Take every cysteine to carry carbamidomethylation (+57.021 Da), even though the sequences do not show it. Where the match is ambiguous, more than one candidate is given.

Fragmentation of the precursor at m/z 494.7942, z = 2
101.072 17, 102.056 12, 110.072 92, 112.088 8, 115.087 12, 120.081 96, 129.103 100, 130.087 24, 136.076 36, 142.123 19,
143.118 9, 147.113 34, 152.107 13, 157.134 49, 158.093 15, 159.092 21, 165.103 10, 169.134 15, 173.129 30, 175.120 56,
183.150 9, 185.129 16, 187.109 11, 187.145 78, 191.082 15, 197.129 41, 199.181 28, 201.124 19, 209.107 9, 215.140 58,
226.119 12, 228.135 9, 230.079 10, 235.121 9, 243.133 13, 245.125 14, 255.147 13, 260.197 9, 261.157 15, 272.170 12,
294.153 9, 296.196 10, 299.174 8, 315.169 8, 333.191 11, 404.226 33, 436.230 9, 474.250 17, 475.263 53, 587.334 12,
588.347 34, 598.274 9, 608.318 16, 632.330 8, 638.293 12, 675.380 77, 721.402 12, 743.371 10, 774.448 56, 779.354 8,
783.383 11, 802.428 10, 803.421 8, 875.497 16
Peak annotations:
- 112.088: immonium R-NH3
- 158.093: y1-NH3+
- 175.120: y1+
- 187.145: a2+
- 197.129: b2-H2O+
- 215.140: b2+
- 245.125: y2-NH3+
- 296.196: b3-H2O+
- 333.191: y3+
- 404.226: y4+
- 475.263: y5+
- 588.347: y6+
- 675.380: y7+
- 774.448: y8+
- 875.497: y9+
Top hit: LTVSLAAASR 99%
Chemical formula: C42H77N13O14 | Calculated monoisotopic mass: 987.5713 Da | Error: +2.6 ppm | Intensity explained: 37% | Backbone bonds with an ion: 8 of 9 | Protein: Small nucleolar ribonucleoprotein complex subunit (NCU03018, Q7SGZ8) | Location: 157-166

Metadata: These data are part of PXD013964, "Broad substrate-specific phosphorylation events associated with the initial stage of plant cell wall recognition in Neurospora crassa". organism=Neurospora crassa. The digesting enzyme was trypsin. Acquired on Q Exactive.